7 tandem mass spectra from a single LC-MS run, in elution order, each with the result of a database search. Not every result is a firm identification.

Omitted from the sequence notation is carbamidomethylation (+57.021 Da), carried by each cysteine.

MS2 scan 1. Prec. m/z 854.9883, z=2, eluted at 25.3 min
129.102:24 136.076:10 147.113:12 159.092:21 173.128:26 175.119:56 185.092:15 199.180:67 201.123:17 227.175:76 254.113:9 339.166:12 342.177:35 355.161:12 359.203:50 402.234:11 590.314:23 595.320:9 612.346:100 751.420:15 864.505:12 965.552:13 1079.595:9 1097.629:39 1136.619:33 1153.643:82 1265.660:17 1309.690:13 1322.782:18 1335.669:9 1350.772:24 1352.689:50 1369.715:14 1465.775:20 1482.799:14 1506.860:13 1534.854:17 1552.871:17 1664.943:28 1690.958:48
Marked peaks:
- 175.119: y1 +R
- 359.203: y3 +PS
- 612.346: y6 +PGV
- 1153.643: y11
- 1369.715: y13 +SE
- 1482.799: y14 +I
- 227.175: b2 +LL
- 1097.629: b10
- 1350.772: b13 +PGV
- 1534.854: b15 +PS
- 342.177: y3-17
- 595.320: y6-17
- 751.420: y7-17
- 864.505: y8-17
- 965.552: y9-17
- 1079.595: y10-17
- 1136.619: y11-17
- 1265.660: y12-17
- 1352.689: y13-17
- 1465.775: y14-17
- 199.180: a2
- 1322.782: a13
- 1506.860: a15
- 173.128: internal IS-28
- 185.092: internal PS
- 201.123: internal IS
Interpretation: LLISEGNTLRPGVPSR
Assignment confidence: highly likely
Other possibilities: -
Mass error: -0.7 ppm; Measured neutral mass: 1707.962 Da; Stretches of unproven order: S4-E5, G6-R10, P11-V13, P14-S15

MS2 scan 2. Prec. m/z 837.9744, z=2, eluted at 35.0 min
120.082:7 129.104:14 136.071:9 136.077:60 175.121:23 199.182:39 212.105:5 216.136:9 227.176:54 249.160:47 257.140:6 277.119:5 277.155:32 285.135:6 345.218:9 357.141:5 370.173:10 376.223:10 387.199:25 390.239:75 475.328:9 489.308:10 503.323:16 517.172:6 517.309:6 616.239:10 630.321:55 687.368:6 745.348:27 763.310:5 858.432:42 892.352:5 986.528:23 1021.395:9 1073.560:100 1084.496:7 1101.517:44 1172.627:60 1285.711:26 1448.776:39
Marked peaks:
- 175.121: y1 +R
- 387.199: y3 +PD
- 630.321: y6 +SGV
- 745.348: y7 +D
- 858.432: y8 +L
- 986.528: y9 +K
- 1073.560: y10 +S
- 1172.627: y11 +V
- 1285.711: y12 +L
- 1448.776: y13 +Y
- 227.176: b2 +LI
- 390.239: b3 +Y
- 503.323: b4 +L
- 370.173: y3-17
- 199.182: a2
- 475.328: a4
- 216.136: internal SK
- 249.160: internal IY-28
- 277.155: internal IY
- 376.223: internal YLV
- 489.308: internal IYLV
- 136.077: imm Y
Interpretation: LIYLVSKLDSGVPDR
Assignment confidence: almost certain
Other possibilities: -
Mass error: -0.6 ppm; Measured neutral mass: 1673.934 Da; Stretches of unproven order: S10-V12, P13-D14

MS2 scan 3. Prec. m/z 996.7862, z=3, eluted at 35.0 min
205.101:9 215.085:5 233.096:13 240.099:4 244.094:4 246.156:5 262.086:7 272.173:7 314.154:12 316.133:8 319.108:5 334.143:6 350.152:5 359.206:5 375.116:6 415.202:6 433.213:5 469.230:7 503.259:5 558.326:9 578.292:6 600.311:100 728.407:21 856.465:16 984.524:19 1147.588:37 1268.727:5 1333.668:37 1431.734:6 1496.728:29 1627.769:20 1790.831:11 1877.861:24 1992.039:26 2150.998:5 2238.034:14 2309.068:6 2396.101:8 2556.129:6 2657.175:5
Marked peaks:
- 272.173: y2 +PR
- 359.206: y3 +S
- 503.259: y5 +GS
- 600.311: y6 +P
- 728.407: y7 +K
- 856.465: y8 +Q
- 984.524: y9 +Q
- 1147.588: y10 +Y
- 1333.668: y11 +W
- 1496.728: y12 +Y
- 1627.769: y13 +M
- 1790.831: y14 +Y
- 1877.861: y15 +S
- 2150.998: y18 +SSV
- 2238.034: y19 +S
- 2309.068: y20 +A
- 2396.101: y21 +S
- 2556.129: y22 +C
- 2657.175: y23 +T
- 433.213: b4
- 314.154: b3-18
- 415.202: b4-18
- 205.101: internal TM-28
- 215.085: internal TM-18
- 233.096: internal TM
- 262.086: internal TC
- 316.133: internal TMT-18
- 319.108: internal CSA
- 334.143: internal TMT
- 350.152: internal YW
Interpretation: VTMTCSASSSVSYMYWYQQKPGSSPR
Assignment confidence: almost certain
Other possibilities: -
Mass error: +3.9 ppm; Measured neutral mass: 2987.337 Da; Stretches of unproven order: V1-M3, S9-V11, G22-S23, P25-R26

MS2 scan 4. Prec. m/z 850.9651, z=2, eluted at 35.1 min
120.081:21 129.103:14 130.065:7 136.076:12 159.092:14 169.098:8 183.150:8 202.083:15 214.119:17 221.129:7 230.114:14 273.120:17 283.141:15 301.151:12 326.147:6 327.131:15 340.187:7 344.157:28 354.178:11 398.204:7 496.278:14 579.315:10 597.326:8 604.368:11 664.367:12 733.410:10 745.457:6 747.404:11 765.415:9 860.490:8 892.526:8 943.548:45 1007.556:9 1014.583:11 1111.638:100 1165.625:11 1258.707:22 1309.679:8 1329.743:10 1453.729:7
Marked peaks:
- 1258.707: y9
- 1329.743: y10 +A
- 214.119: b2 +NV
- 301.151: b3 +S
- 283.141: b3-18
- 354.178: b4-18
- 159.092: imm W
Interpretation: NVSAALVIQKCWRR
Assignment confidence: more likely than not
Other possibilities: -
Measured neutral mass: 1699.916 Da

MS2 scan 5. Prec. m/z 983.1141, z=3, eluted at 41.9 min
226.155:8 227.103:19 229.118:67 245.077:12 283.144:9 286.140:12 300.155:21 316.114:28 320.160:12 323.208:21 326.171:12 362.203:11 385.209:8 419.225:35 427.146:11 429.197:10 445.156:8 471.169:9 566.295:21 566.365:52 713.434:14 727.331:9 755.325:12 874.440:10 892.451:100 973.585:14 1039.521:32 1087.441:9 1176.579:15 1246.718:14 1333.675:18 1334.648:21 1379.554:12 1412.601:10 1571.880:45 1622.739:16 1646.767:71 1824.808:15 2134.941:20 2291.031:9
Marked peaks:
- 362.203: y4
- 419.225: y5 +G
- 566.295: y6 +F
- 892.451: y9 +PQT
- 1039.521: y10 +F
- 1176.579: y11 +H
- 1334.648: y13 +GT
- 2134.941: y18
- 2291.031: y20 +GV
- 229.118: b2 +VE
- 300.155: b3 +A
- 429.197: b4 +E
- 874.440: y9-18
- 245.077: internal ED
- 286.140: internal DLG
- 316.114: internal AED
- 320.160: internal GVY
- 385.209: internal DLGV
- 445.156: internal EAED
Interpretation: VEAEDLGVYYCWQGTHFPQTFGGGTK
Assignment confidence: highly likely
Other possibilities: -
Mass error: -2.7 ppm; Measured neutral mass: 2946.320 Da; Stretches of unproven order: V1-E2, D5-L6, G7-V8, Y9-Q13, G14-T15, P18-T20, G23-K26

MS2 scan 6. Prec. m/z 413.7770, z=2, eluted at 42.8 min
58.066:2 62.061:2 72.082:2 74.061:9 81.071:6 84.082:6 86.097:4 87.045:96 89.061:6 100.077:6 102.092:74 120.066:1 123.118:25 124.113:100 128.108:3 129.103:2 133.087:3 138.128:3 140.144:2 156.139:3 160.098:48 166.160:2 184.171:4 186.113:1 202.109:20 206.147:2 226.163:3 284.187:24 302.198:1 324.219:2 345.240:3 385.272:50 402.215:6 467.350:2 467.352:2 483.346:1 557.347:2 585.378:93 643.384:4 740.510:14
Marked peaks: none made
Interpretation: none found
Measured neutral mass: 825.539 Da

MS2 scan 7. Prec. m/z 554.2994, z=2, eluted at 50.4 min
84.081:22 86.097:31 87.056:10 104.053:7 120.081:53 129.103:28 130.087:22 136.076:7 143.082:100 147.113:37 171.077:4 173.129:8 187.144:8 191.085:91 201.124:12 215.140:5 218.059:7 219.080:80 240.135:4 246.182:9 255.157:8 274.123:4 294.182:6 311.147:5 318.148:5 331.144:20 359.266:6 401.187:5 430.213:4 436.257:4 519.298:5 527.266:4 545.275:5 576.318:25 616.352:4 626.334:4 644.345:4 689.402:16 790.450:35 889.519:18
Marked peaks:
- 147.113: y1 +K
- 246.182: y2 +V
- 359.266: y3 +L
- 519.298: y4 +C
- 219.080: b2 +M(ox)A
- 129.103: y1-18
- 130.087: y1-17
- 191.085: a2
- 274.123: internal CL
- 84.081: imm K-17
- 86.097: imm L/I
- 87.056: imm N
- 104.053: imm M
Interpretation: M(ox)AKKNCLVK
Assignment confidence: more likely than not
Other possibilities: -
Measured neutral mass: 1106.584 Da

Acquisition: The digest was prepared with trypsin. Instrument = Q Exactive.